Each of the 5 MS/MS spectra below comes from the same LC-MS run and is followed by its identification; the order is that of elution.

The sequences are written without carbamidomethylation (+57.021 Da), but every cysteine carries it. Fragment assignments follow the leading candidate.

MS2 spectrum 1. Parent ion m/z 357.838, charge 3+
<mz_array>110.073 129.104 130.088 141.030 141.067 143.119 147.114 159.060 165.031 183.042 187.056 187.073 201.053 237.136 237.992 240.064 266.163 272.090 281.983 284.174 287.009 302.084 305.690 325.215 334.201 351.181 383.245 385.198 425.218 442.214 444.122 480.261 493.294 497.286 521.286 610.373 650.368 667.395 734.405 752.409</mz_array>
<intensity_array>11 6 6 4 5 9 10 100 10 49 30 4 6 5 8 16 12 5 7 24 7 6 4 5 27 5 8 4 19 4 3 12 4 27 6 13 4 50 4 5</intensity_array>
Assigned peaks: 147.114 = y1 +K, 284.174 = y2 +H, 383.245 = y3 +V, 497.286 = y4 +N, 610.373 = y5 +L, 305.690 = y5++, 667.395 = y6 +G, 334.201 = y6++, 129.104 = y1-H2O, 130.088 = y1-NH3, 266.163 = y2-H2O, 480.261 = y4-NH3, 650.368 = y6-NH3, 444.122 = b4-H2O, 351.181 = internal NVH, 110.073 = Imm-H
Best match: [Acetyl]-SDCGLNVHK
Estimated probability: 99%

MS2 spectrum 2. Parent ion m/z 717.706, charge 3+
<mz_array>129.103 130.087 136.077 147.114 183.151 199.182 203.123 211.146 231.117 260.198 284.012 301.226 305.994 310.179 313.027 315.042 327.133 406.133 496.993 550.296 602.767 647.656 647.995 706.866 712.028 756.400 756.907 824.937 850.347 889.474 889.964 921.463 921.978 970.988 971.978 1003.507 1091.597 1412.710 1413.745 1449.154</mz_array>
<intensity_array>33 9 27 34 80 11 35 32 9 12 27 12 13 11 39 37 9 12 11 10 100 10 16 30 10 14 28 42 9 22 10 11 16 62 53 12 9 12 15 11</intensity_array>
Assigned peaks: 147.114 = y1 +K, 310.179 = y2 +Y, 1091.597 = y9, 1412.710 = y12 +GYT, 706.866 = y12++, 756.400 = y13++ +V, 824.937 = y14++ +H, 970.988 = y16++ +YE, 647.656 = y16+++, 211.146 = b2 +PI, 921.463 = b16++, 129.103 = y1-H2O, 130.087 = y1-NH3, 183.151 = a2, 712.028 = prec-NH3+++, 136.077 = Imm-Y, 647.995 = y16+++ 13C
Best match: PIYEHVGYTTLNREPAYK
Estimated probability: 90%

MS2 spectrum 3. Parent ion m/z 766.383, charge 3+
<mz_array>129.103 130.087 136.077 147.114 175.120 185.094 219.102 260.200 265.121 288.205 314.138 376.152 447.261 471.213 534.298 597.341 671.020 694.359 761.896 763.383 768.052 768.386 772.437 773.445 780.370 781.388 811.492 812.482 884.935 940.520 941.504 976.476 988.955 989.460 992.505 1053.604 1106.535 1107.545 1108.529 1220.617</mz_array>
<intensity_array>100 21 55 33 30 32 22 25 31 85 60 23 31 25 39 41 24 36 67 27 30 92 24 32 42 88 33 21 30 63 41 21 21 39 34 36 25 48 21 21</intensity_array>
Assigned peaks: 147.114 = y1 +K, 260.200 = y2 +L, 597.341 = y5 +HEA, 940.520 = y8 +ETL, 1053.604 = y9 +L, 761.896 = y13++, 884.935 = y15++ +MD, 129.103 = y1-H2O, 130.087 = y1-NH3
Best match: ESAKIMDPDEQLETLHEALK
Estimated probability: 90%

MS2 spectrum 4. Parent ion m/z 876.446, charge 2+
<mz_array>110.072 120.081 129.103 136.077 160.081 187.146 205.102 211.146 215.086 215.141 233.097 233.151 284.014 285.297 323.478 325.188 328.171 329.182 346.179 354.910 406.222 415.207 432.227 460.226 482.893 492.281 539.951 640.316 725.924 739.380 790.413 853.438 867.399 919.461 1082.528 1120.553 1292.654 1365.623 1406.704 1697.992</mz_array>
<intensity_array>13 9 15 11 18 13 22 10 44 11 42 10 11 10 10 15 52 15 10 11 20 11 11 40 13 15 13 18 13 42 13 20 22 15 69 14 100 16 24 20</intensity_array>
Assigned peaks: 233.151 = y2 +TL, 790.413 = y7, 919.461 = y8 +E, 1082.528 = y9 +Y, 1292.654 = y11 +PI, 1406.704 = y12 +N, 233.097 = b2 +MT, 346.179 = b3 +I, 460.226 = b4 +N, 215.141 = y2-H2O, 215.086 = b2-H2O, 328.171 = b3-H2O, 205.102 = a2, 432.227 = a4, 211.146 = internal PI, 325.188 = internal INP, 329.182 = internal TIN, 640.316 = internal PIYEH, 739.380 = internal PIYEHV, 110.072 = Imm-H, 136.077 = Imm-Y
Best match: MTINPIYEHVGYTTL
Estimated probability: 99%

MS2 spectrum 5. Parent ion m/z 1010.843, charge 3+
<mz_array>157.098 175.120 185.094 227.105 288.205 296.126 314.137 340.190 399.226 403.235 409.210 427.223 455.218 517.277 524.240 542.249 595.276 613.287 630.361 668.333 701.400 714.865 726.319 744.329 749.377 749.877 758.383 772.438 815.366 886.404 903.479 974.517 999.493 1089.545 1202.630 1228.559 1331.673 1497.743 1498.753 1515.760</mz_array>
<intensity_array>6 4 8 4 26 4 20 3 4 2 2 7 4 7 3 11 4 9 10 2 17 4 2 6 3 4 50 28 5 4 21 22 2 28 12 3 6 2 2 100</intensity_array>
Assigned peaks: 175.120 = y1 +R, 288.205 = y2 +I, 403.235 = y3 +D, 517.277 = y4 +N, 630.361 = y5 +L, 701.400 = y6 +A, 772.438 = y7 +A, 903.479 = y8 +M, 974.517 = y9 +A, 1089.545 = y10 +D, 1202.630 = y11 +L, 1331.673 = y12 +E, 714.865 = y13++ +P, 1515.760 = y14 +S, 758.383 = y14++, 1497.743 = y14-H2O, 749.377 = y14-H2O++, 749.877 = y14-NH3++, 157.098 = internal SP-CO, 185.094 = internal SP, 227.105 = internal PE, 296.126 = internal SPE-H2O, 314.137 = internal SPE, 340.190 = internal PEL, 427.223 = internal SPEL, 455.218 = internal PELD, 1498.753 = y14-H2O 13C
Best match: AENLGIVFGPTLM[Oxidation]RSPELDAMAALNDIR
Estimated probability: 90%

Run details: Organism of origin: Homo sapiens. MS2 fragmentation method: HCD.